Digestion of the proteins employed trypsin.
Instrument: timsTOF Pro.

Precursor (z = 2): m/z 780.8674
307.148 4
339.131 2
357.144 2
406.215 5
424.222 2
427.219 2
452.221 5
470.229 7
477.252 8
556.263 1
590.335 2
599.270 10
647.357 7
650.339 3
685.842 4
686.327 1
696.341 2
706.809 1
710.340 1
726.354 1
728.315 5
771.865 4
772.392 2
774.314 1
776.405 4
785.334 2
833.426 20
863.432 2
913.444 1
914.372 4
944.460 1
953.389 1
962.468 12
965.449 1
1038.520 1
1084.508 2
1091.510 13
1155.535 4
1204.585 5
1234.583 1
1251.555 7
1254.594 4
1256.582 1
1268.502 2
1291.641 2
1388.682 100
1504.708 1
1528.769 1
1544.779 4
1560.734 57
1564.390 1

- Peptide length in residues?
  It has 15 residues.

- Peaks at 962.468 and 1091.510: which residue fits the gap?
  For a gap of 129.042, the match is glutamate (E), with residue mass 129.043.

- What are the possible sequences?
  GDPSLEEGEGIAVC(cam)K
Assignment confidence: 99%

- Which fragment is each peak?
  307.15: y2
339.13: b4-H2O
357.14: b4
406.22: y3
427.22: PSLE internal
452.22: b5-H2O
470.23: b5
477.25: y4
556.26: PSLEE internal
590.34: y5
599.27: b6
647.36: y6
685.84: y13-H2O 2+
686.33: y13-NH3 2+
728.32: b7
771.87: precursor-H2O 2+
776.41: y7
785.33: b8
833.43: y8
914.37: b9
944.46: y9-H2O
953.39: b10-H2O
962.47: y9
1091.51: y10
1155.54: b12
1204.59: y11
1254.59: b13
1291.64: y12
1388.68: y13
1560.73: precursor

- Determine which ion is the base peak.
  You are looking at y13 at m/z 1388.682, which corresponds to the last 13 residues (PSLEEGEGIAVCK), charge 1+.